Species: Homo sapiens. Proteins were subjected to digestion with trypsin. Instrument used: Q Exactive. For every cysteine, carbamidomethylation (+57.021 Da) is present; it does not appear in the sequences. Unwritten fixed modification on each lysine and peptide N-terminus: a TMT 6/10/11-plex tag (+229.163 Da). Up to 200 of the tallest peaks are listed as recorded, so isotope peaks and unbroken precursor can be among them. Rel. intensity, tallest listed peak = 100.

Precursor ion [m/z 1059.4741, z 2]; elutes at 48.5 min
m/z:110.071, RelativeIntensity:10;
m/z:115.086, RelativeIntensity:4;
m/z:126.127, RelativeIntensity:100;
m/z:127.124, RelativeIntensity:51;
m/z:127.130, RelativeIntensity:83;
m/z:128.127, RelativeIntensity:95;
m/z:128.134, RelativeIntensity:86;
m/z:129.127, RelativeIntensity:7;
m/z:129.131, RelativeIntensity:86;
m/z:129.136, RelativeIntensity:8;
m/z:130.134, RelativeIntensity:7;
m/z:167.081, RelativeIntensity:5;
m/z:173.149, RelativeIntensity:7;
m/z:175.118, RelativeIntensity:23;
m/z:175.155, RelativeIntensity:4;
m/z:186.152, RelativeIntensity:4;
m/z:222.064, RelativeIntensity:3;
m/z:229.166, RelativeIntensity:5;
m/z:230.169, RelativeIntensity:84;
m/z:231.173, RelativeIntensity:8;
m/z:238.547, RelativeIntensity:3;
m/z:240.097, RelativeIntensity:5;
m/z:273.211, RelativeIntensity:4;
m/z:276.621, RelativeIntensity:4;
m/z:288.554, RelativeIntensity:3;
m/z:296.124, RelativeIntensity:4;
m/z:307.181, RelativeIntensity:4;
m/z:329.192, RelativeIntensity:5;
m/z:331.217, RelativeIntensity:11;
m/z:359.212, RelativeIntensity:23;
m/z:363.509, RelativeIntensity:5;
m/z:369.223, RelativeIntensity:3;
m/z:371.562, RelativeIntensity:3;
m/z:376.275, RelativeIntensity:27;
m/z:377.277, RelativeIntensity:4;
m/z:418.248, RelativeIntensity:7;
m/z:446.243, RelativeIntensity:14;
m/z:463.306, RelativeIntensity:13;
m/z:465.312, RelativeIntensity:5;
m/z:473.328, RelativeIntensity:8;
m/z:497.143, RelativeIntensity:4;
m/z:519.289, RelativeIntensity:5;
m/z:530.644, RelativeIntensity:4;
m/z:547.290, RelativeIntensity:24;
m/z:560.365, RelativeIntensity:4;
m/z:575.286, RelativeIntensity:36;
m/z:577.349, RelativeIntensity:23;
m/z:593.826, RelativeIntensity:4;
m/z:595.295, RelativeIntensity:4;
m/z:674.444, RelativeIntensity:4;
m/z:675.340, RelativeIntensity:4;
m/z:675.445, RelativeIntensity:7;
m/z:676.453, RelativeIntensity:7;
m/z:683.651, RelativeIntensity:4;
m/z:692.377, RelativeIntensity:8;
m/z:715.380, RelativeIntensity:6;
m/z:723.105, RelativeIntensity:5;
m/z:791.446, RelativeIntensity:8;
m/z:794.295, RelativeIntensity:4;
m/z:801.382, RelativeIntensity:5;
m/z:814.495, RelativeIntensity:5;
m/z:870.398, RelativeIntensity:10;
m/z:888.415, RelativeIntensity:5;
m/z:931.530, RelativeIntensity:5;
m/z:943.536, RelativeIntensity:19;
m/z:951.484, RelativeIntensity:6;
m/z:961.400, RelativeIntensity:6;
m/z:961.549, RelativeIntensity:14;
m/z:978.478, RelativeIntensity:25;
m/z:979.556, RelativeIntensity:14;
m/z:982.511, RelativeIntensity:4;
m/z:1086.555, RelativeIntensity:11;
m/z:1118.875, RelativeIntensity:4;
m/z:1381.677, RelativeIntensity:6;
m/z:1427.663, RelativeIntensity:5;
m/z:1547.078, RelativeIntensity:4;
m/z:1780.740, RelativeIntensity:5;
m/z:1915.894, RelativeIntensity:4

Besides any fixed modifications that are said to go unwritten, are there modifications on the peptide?
Yes: phosphorylation on S6 and oxidation on M8.

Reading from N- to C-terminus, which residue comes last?
K, lysine.

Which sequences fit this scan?
- ESEPES(ph)PM(ox)DVDNSK, 99%

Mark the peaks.
376.275 y1, 463.306 y2, 577.349 y3, 692.377 y4, 791.446 y5, 359.212 b1, 446.243 b2, 575.286 b3, 801.382 b5, 1086.555 y8-CH4SO, 870.398 b6-H3PO4, 331.217 a1, 418.248 a2, 547.290 a3, 230.169 cleaved tag, 126.127 tag reporter, 127.124 tag reporter, 127.130 tag reporter, 128.127 tag reporter, 128.134 tag reporter, 129.127 tag reporter, 129.131 tag reporter, 129.136 tag reporter, 130.134 tag reporter, 231.173 cleaved tag 13C, 377.277 y1 13C

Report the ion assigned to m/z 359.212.
The peak at m/z 359.212 belongs to b1, i.e. the first residue (E), charge 1+.

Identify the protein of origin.
Poly(ADP-ribose) glycohydrolase (PARG, Q86W56), residues 297 to 310.